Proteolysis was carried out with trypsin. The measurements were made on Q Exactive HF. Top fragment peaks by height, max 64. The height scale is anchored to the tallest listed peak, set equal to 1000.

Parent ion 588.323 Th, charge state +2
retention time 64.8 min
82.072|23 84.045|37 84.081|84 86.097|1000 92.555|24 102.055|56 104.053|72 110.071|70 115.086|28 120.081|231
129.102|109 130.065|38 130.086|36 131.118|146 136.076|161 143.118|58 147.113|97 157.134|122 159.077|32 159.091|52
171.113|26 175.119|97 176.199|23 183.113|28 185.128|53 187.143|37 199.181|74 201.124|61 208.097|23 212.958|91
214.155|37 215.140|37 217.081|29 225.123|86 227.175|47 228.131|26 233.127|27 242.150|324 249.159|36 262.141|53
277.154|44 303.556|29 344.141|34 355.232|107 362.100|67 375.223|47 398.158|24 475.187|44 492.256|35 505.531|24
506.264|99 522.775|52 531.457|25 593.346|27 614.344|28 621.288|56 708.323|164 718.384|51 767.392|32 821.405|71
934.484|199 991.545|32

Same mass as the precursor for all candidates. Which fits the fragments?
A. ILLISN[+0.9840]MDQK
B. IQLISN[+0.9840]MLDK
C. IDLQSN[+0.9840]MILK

The answer is B, IQLISN[+0.9840]MLDK. A count of matched b and y ions gives 2 for A, 10 for B and 1 for C.

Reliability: very high, 99%
What each peak is:
ion	m/z
immonium L/I	86.097
b2	242.150
y8	934.484
y6	708.323
y1-H2O	129.102
b3	355.232
y4	506.264
y1	147.113
b2-NH3	225.123
immonium K-NH3	84.081
internal LI-CO	199.181
immonium M	104.053
y7	821.405
internal IS	201.124
y5	621.288
y2	262.141
y9-H2O 2+	522.775
internal LI	227.175
y3	375.223
internal N[+0.9840]MLD	475.187
a2	214.155
immonium Q-NH3	84.045
y1-NH3	130.086
internal IS-H2O	183.113